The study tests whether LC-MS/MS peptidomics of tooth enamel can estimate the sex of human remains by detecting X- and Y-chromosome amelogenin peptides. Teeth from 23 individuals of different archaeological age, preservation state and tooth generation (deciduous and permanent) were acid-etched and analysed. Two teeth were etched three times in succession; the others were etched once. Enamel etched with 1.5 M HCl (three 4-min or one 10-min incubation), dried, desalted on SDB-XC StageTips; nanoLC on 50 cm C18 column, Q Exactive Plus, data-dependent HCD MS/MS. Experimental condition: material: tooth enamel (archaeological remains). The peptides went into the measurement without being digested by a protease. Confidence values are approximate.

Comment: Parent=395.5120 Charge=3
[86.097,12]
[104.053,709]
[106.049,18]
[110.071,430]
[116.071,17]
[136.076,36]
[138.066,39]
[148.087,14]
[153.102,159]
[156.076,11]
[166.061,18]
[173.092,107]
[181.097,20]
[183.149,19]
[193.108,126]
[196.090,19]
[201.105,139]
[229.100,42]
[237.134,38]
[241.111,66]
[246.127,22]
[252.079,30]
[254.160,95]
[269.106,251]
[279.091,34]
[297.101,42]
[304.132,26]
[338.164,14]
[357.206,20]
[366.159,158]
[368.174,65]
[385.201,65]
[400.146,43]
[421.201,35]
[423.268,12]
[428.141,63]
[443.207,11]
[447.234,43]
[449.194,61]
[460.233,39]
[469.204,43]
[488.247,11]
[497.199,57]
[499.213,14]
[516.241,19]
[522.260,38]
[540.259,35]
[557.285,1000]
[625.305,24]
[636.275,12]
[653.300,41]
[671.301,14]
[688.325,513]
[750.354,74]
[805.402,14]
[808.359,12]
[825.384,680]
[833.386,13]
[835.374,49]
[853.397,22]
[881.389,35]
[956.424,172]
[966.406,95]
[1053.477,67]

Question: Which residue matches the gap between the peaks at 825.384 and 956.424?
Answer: The gap is 131.040, which matches methionine (M), residue mass 131.040.

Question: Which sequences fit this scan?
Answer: MPMHMPRMPG
Estimated confidence: 99%

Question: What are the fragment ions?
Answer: 104.05 (Imm-M), 110.07 (Imm-H), 173.09 (y2), 201.11 (a2), 229.10 (b2), 241.11 (int MH-CO), 254.16 (int PR), 269.11 (int MH), 304.13 (y3), 366.16 (int PMH), 385.20 (int MPR), 400.15 (int MHM), 443.21 (y4-NH3), 460.23 (y4), 469.20 (a4), 497.20 (b4), 516.24 (int MPRM), 522.26 (int HMPR), 540.26 (y5-NH3), 557.29 (y5), 671.30 (y6-NH3), 688.33 (y6), 750.35 (int PMHMPR), 808.36 (y7-NH3), 825.38 (y7), 853.40 (a7), 881.39 (b7), 956.42 (y8), 1053.48 (y9)

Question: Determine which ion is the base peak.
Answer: m/z 557.285 is y5: the last 5 residues (PRMPG), charge 1+.

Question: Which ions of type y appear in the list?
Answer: y2, y3, y4, y5, y6, y7, y8 and y9.